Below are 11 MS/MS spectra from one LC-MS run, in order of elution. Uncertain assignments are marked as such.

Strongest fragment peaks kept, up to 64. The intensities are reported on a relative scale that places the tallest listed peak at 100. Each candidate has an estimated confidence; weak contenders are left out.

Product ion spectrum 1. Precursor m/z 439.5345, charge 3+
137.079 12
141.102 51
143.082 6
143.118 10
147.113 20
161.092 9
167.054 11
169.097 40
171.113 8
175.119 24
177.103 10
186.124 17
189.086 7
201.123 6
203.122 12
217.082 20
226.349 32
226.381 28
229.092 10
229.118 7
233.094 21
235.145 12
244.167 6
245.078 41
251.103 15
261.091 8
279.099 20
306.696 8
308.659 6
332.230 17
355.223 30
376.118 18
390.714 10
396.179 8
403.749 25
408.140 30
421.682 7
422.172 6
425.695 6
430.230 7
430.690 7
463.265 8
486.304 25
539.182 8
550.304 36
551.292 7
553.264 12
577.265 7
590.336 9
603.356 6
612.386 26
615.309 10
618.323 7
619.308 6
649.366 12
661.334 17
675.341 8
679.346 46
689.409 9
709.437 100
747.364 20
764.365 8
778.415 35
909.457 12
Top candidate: YDEMVESMK[Carbamidomethyl]K, probability 0.70; or something unlisted, probability 0.30
Measured neutral mass: 1315.582 Da
Annotated peaks:
y1: 147.113
a2: 251.103
b2-18: 261.091
b2: 279.099
y2: 332.230
int. DEM: 376.118
b3: 408.140
b4: 539.182
y4: 550.304
y9^2: 577.265
y5-18: 661.334
y5: 679.346
y6: 778.415
y7: 909.457

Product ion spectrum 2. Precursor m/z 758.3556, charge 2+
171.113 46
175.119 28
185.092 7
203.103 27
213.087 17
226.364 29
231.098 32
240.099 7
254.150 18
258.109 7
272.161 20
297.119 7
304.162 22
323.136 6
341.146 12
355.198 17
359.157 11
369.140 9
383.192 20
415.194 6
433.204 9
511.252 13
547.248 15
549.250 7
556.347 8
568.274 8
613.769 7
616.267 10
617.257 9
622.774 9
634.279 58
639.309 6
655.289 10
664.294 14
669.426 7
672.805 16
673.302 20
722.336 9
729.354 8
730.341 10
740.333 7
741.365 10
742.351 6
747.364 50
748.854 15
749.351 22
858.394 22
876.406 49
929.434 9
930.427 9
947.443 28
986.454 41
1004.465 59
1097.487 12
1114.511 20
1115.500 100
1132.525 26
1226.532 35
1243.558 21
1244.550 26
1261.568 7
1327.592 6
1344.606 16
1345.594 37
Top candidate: AVTEQ[Ammonia-loss]GAELSNEER, probability 0.40; or something unlisted, probability 0.60
Measured neutral mass: 1514.697 Da
Annotated peaks:
b2: 171.113
y1: 175.119
int. TE-28: 203.103
int. TE-18: 213.087
int. TE: 231.098
int. Q[Ammonia-loss]GA: 240.099
b3-18: 254.150
int. GAE: 258.109
b3: 272.161
y2: 304.162
int. EQ[Ammonia-loss]GA: 369.140
b4-18: 383.192
y3-18: 415.194
y3: 433.204
y4: 547.248
y10-18^2: 549.250
y11-18^2: 613.769
y5-18: 616.267
y5-17: 617.257
y11^2: 622.774
y5: 634.279
y12-18^2: 664.294
y12^2: 673.302
y6-18: 729.354
y6-17: 730.341
y6: 747.364
parent-18^2: 749.351
y7-18: 858.394
y7: 876.406
y8-18: 929.434
y8: 947.443
y9-18: 986.454
y9: 1004.465
y10-18: 1097.487
y10: 1115.500
y11-18: 1226.532
y11: 1244.550
y12: 1345.594

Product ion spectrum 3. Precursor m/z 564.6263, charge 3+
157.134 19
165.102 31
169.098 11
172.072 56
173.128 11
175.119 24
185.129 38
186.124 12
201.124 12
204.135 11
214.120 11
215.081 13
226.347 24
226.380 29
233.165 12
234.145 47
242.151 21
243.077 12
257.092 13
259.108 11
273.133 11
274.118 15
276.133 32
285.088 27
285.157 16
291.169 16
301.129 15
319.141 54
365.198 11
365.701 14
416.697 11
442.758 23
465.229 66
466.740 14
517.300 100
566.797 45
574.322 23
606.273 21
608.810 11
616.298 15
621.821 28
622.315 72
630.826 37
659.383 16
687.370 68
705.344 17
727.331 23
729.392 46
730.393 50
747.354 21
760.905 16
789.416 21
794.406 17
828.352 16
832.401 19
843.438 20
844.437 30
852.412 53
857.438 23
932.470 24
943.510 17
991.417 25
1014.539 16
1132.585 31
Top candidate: NGFIQSLK[Carbamidomethyl]DDPSVSK, probability 0.75; or something unlisted, probability 0.25
Measured neutral mass: 1690.857 Da
Annotated peaks:
b2: 172.072
y2: 234.145
b3-18: 301.129
b3: 319.141
y8^2: 466.740
y5: 517.300
y10^2: 566.797
y11-18^2: 621.821
y11-17^2: 622.315
y11^2: 630.826
y12^2: 687.370
y7: 747.354
y13^2: 760.905
y14^2: 789.416
y8: 932.470
y10: 1132.585

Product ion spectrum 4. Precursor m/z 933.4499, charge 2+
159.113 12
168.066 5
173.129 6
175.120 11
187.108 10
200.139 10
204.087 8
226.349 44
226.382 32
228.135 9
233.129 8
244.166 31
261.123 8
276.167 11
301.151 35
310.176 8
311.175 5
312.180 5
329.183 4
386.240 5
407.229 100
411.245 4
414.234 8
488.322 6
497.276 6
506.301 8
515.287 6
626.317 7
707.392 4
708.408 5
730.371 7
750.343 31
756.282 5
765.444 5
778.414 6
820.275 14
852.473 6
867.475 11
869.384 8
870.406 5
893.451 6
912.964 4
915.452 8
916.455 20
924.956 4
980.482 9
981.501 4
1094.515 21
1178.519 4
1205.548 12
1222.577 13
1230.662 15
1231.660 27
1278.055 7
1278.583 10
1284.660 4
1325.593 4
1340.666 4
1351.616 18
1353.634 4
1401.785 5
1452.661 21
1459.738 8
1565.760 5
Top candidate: SVNLTEQNSN[Deamidated]NSAVPYK, probability 0.90
Protein's organism: Homo sapiens
Measured neutral mass: 1864.885 Da
Annotated peaks:
a2: 159.113
b2: 187.108
int. NL-28: 200.139
int. NL: 228.135
int. PY-28: 233.129
int. PY: 261.123
b3: 301.151
y2: 310.176
int. NLT: 329.183
a4: 386.240
y3: 407.229
b4: 414.234
b5-18: 497.276
y4: 506.301
b5: 515.287
b6-18: 626.317
y7: 778.414
y8: 893.451
y9: 980.482
y10: 1094.515
y11-17: 1205.548
y11: 1222.577
y12: 1351.616
y13: 1452.661
y14: 1565.760

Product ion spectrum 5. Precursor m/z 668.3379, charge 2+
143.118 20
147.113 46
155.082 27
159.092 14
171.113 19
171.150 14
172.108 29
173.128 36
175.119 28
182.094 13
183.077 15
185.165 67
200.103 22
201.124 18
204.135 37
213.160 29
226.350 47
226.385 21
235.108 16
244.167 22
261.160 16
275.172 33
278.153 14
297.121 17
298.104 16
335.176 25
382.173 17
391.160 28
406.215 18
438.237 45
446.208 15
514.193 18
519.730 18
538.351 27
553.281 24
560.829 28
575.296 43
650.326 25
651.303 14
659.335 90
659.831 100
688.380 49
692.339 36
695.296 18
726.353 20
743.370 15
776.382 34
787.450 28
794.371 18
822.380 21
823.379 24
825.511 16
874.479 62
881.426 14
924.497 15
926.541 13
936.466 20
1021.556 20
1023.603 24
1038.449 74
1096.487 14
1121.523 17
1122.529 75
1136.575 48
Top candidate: QADFSVLHYAGK, probability 0.99
Protein's organism: Homo sapiens
Measured neutral mass: 1334.661 Da
Annotated peaks:
y1: 147.113
a2: 172.108
b2-18: 182.094
b2-17: 183.077
int. VL-28: 185.165
b2: 200.103
y2: 204.135
int. VL: 213.160
int. FS: 235.108
y3: 275.172
b3-18: 297.121
b3-17: 298.104
y4: 438.237
y5: 575.296
parent-18^2: 659.335
parent-17^2: 659.831
y6: 688.380
b7-18: 743.370
y7: 787.450
y8: 874.479
b8-17: 881.426
y9: 1021.556
y10: 1136.575

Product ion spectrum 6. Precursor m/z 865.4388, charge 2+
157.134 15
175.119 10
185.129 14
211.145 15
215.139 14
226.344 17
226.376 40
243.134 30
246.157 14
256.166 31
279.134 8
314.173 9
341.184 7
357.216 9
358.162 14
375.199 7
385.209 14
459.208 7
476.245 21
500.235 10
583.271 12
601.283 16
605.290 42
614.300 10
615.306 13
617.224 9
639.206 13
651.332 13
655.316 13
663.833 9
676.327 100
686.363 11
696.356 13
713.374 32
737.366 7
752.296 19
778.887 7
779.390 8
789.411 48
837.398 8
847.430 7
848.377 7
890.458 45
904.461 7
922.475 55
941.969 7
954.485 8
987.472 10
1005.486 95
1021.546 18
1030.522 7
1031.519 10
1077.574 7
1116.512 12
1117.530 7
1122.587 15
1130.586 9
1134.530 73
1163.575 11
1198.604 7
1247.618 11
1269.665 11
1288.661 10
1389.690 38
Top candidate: LEAQ[Deamidated]SAVQDTPDIVSR, probability 0.20; or ALENSSLMKGTHRER via the M+1 peak, probability 0.10; or something unlisted, probability 0.70
More than one sequence is compatible with the scan.
Measured neutral mass: 1728.863 Da
Annotated peaks, taking the likeliest candidate:
y1: 175.119
a2: 215.139
b2: 243.134
b3: 314.173
b6-18: 583.271
b6: 601.283
y9: 1030.522

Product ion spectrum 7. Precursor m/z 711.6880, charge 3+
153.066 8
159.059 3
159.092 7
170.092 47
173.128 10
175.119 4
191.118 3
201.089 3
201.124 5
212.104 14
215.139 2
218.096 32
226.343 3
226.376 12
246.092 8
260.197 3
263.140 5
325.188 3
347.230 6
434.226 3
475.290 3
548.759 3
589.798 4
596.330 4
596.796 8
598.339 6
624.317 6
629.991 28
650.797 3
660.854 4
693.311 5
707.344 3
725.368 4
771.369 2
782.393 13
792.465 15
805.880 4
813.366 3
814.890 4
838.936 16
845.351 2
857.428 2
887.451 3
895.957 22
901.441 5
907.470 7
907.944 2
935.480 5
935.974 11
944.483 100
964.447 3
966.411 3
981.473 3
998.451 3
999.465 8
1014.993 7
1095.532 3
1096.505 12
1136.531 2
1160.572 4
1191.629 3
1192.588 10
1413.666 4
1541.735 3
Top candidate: unknown
Measured neutral mass: 2132.042 Da

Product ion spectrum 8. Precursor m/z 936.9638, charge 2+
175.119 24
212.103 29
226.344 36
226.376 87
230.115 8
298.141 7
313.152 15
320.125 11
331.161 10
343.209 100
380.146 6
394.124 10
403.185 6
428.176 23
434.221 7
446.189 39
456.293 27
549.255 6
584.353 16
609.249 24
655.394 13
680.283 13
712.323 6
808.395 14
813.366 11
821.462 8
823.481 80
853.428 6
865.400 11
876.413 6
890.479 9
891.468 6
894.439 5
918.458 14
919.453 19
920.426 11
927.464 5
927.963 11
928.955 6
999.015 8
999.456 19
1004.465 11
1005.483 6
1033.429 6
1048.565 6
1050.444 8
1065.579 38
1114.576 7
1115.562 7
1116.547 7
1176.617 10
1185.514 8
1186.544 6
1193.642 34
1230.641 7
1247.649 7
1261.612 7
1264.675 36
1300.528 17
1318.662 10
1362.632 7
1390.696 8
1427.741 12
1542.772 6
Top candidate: [Carbamyl]-SVTDYAQQNPAAQIPAR, probability 0.85; or something unlisted, probability 0.15
Protein's organism: Homo sapiens
Measured neutral mass: 1871.913 Da
Annotated peaks:
y1: 175.119
b2-18: 212.103
b2: 230.115
b3-18: 313.152
b3: 331.161
y3: 343.209
int. TDY: 380.146
b4-18: 428.176
b4: 446.189
y4: 456.293
y5: 584.353
b5: 609.249
y6: 655.394
b6: 680.283
y8: 823.481
parent-18^2: 927.963
b9-17: 1033.429
y10-17: 1048.565
b9: 1050.444
y10: 1065.579
y11-17: 1176.617
y11: 1193.642
y12-17: 1247.649
y12: 1264.675
y13: 1427.741
y14: 1542.772

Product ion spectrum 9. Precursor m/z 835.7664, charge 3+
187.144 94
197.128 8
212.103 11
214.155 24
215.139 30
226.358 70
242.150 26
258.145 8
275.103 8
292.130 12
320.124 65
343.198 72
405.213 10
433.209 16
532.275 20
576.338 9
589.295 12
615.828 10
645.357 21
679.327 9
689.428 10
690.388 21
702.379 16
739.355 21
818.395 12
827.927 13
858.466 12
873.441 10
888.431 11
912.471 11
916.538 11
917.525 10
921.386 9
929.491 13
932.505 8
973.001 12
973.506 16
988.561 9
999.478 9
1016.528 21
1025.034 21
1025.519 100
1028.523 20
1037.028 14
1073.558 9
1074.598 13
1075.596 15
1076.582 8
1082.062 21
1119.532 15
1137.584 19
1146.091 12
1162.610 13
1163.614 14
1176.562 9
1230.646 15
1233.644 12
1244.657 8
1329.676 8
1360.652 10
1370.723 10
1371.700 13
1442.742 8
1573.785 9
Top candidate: none found
Measured neutral mass: 2504.277 Da

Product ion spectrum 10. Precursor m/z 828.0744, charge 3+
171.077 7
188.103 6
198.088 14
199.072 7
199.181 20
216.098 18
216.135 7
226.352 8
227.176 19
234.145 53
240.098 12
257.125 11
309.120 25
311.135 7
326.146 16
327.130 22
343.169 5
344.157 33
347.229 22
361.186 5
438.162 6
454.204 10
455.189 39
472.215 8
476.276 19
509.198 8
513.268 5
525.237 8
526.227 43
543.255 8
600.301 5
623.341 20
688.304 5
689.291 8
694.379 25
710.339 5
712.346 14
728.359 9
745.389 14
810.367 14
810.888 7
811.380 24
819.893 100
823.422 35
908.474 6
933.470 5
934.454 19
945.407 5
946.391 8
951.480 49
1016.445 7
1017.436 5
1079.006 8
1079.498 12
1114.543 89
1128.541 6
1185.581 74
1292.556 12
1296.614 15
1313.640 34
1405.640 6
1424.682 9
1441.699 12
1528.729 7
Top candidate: unknown
Measured neutral mass: 2481.201 Da

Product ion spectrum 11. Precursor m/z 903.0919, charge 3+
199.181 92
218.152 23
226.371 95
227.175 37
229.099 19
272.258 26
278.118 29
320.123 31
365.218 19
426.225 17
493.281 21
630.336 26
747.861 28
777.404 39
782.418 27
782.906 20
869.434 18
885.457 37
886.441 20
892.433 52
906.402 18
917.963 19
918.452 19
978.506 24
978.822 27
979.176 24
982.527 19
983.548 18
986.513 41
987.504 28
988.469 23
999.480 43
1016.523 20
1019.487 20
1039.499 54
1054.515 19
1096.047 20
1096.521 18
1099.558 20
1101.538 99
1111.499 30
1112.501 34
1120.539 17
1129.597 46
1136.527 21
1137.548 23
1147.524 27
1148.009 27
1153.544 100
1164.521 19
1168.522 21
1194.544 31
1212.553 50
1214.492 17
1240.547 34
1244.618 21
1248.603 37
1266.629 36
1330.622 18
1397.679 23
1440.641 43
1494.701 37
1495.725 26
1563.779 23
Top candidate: LLWASC[Carbamidomethyl]HAGDTPMINFDFHQFAK via the M+1 peak, probability 0.99
Protein's organism: Homo sapiens
Measured neutral mass: 2706.254 Da (M+1 peak)
Annotated peaks:
a2: 199.181
y2: 218.152
b2: 227.175
int. PM: 229.099
y3: 365.218
y4: 493.281
y5: 630.336
y12^2: 747.861
y6: 777.404
y7: 892.433
y17^2: 988.469
y8: 1039.499
b10: 1111.499
b10 iso1: 1112.501
y9-17: 1136.527
y20^2: 1147.524
y9: 1153.544
b11-18: 1194.544
b11: 1212.553
y21^2: 1240.547
y10-18: 1248.603
y10: 1266.629
y11: 1397.679
b13: 1440.641

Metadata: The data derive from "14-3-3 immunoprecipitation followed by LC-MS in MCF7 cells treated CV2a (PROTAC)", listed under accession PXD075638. Sample source (organism): Homo sapiens. Conditions of this sample: strain: MCF7; material: cells; extract: pan-14-3-3 immunoprecipitation. The digesting enzyme was trypsin. Which instrument and fragmentation? Orbitrap Exploris 480 and HCD.